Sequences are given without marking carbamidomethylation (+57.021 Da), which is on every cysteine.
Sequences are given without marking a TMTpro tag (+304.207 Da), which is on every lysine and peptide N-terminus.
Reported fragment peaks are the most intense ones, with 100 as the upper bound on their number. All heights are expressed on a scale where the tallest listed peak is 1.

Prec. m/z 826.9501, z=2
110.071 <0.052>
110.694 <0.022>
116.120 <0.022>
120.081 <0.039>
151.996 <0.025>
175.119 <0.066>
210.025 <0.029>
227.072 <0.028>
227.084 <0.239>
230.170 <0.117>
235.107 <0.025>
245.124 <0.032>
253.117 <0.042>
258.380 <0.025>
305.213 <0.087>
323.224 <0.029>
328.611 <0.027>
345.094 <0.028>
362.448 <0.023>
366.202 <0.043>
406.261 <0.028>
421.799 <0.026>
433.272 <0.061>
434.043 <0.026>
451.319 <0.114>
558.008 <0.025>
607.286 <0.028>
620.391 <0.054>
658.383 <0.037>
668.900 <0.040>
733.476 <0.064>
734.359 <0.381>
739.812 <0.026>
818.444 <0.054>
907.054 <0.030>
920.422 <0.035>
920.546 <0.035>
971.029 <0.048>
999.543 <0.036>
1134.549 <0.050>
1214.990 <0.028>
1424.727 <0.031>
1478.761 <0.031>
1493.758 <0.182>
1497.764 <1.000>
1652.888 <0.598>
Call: TITIADNGIGMSR (high)
Molecular formula: C63[13C]7H122N18[15N]2O23S | Calculated mass: 1651.8888 Da | Precursor error: -1.9 ppm | Explained intensity: 36% | Cleavages seen: 6 of 12 | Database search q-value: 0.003 | Measured neutral mass: 1651.886 Da
Annotation:
ion	m/z
y1	175.119
y2-17	245.124
whole tag	305.213
b1	406.261
b3	620.391
b4	733.476
y7	734.359
precursor-17^2+	818.444
y9	920.422
y11	1134.549
precursor	1652.888

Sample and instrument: enzyme=trypsin. Run on Orbitrap Exploris 480. Where isotope peaks gave a fragment's charge, it was converted to its singly charged m/z.